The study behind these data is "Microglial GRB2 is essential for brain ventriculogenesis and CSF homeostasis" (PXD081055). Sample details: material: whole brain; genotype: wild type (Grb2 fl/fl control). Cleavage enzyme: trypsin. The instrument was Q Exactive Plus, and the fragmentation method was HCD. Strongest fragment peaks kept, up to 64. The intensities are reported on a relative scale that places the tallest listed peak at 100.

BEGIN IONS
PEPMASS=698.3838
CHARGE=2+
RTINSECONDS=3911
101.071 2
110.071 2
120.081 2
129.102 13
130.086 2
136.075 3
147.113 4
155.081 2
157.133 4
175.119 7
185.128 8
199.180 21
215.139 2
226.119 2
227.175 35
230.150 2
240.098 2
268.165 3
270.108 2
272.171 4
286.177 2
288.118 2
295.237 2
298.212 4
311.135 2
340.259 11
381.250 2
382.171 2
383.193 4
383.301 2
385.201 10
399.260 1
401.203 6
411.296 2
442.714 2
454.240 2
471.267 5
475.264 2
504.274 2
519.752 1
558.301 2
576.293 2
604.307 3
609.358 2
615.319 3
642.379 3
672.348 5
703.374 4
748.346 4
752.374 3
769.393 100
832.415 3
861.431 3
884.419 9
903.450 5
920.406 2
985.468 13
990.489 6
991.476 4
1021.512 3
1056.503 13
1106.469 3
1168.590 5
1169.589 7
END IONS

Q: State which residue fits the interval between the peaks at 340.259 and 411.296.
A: It works out to 71.037, which fits alanine (A) (residue mass 71.037).

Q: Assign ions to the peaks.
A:
  101.071 Q immonium
  155.081 internal PG
  157.133 internal LA-28
  175.119 y1
  185.128 internal LA
  199.180 a2
  227.175 b2
  268.165 internal LAT-18
  270.108 internal DPG
  286.177 internal LAT
  288.118 internal ATD
  298.212 internal LLA
  340.259 b3
  383.301 a4
  385.201 y8(2+)
  399.260 internal LLAT
  401.203 internal LATD
  411.296 b4
  442.714 y9(2+)
  454.240 y4-17
  471.267 y4
  519.752 y11-18(2+)
  558.301 y5
  576.293 y12-18(2+)
  609.358 b6-18
  615.319 y6
  672.348 y7
  752.374 y8-17
  769.393 y8
  884.419 y9
  985.468 y10
  1056.503 y11
  1169.589 y12

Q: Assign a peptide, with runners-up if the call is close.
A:
1. LLLATDPGGSPAQR (near certain)

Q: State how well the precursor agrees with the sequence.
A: With a calculated m/z of 698.3832, the error comes to +0.9 ppm.

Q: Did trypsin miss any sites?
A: No, none.